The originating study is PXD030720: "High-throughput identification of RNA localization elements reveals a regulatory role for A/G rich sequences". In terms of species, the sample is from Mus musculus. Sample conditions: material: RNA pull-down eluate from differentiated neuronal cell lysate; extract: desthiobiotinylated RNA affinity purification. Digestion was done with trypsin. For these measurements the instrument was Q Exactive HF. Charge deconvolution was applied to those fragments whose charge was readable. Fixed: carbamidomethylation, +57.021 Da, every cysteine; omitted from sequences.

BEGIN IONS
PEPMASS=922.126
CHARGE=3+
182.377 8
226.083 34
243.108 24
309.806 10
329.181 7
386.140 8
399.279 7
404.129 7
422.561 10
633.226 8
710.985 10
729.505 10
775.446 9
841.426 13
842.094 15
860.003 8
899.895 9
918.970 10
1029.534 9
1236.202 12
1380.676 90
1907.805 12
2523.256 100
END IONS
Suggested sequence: NQPGSTLTEILETPATEQQELEHAK
Certainty: low, 60%
Annotation: 226.083 b2-NH3, 243.108 b2, 841.426 y23+++, 918.970 y16++, 1380.676 y12